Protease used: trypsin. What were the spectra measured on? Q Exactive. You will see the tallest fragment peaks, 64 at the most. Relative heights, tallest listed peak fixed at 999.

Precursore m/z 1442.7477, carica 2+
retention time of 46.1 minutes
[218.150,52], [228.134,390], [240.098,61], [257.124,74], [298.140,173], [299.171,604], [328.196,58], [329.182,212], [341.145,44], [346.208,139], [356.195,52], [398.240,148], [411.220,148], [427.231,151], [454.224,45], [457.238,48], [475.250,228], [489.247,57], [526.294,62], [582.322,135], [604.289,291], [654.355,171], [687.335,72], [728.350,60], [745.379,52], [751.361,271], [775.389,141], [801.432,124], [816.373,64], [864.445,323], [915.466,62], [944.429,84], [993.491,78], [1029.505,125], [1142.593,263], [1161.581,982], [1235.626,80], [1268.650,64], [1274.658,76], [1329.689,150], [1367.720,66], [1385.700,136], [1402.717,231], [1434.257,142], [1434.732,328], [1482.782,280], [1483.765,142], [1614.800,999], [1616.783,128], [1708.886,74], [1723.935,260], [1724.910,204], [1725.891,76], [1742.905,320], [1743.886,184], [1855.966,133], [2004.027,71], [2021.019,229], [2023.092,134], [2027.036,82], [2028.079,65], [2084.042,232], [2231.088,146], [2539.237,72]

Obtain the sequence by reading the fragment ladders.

Neutral precursor mass: 2883.481 Da, from m/z 1442.7477 at charge 2+.

Stepping through the y ions from the C-terminus, beginning from water plus a proton (19.018):
y2 218.150: +199.132 = maybe A + K; order not shown
y3 346.208: +128.058 = Q
y4 475.250: +129.042 = E
y5 604.289: +129.039 = E
y6 751.361: +147.072 = F
y7 864.445: +113.084 = L/I
y8 993.491: +129.046 = E
y10 1161.581: +168.090 = maybe A + P; order not shown
y11 1274.658: +113.077 = L/I
y12 1402.717: +128.059 = Q
y14 1614.800: +212.083 = maybe D + P; order not shown
y15 1742.905: +128.105 = K
y 2027.036: +284.131 = maybe F + H; order not shown
y 2084.042: +57.006 = G
Between the last y ion and the whole peptide (MH+): 800.45 = an unresolved gap

b ions: N-terminus first, starting mass one proton (1.007):
b2 228.134: +227.127 = maybe A + R, or L/I + N, or Q + V; order not shown
b3 299.171: +71.037 = A
b4 398.240: +99.069 = V
b5 526.294: +128.054 = Q
b6 654.355: +128.061 = Q
b7 801.432: +147.077 = F
b 915.466: +114.034 = maybe N, or G + G
b 1029.505: +114.039 = N
b 1142.593: +113.088 = L/I
b 1482.782: +340.189 = an unresolved gap

The complement of y 2027.036 lies 57.01 from b 915.466: G

Sequence with mass gaps: {227.127}AVQQFGGNLK{212.083}QL{168.090}ELFEEQ{199.132}. Each L may be isoleucine.

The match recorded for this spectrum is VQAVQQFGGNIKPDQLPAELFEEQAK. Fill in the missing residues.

227.127 = VQ (calculated 227.127)
212.083 = PD (calculated 212.080)
168.090 = PA (calculated 168.090)
199.132 = AK (calculated 199.132)
Calculated mass 2883.477 Da; observed 2883.481 Da.

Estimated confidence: very strong
Interpreted peaks: y2 (218.15) | b2 (228.13) | int. QQ (257.12) | int. PAE (298.14) | b3 (299.17) | y3-H2O (328.20) | y3-NH3 (329.18) | int. PDQ (341.15) | y3 (346.21) | int. VQQ (356.20) | b4 (398.24) | int. LPAE (411.22) | int. QAVQ (427.23) | y4-H2O (457.24) | y4 (475.25) | b5 (526.29) | y5 (604.29) | b6 (654.36) | int. PAELFE (687.34) | y6 (751.36) | b7 (801.43) | y7 (864.45) | b9 (915.47) | y8 (993.49) | b10 (1029.51) | b11 (1142.59) | y10 (1161.58) | y22-NH3^2 (1235.63) | y11 (1274.66) | b13 (1367.72) | y12-NH3 (1385.70) | y12 (1402.72) | b14 (1482.78) | y14 (1614.80) | y15-NH3 (1725.89) | y15 (1742.91) | y16 (1855.97) | b19-NH3 (2004.03) | b19 (2021.02) | y18 (2027.04) | y19 (2084.04)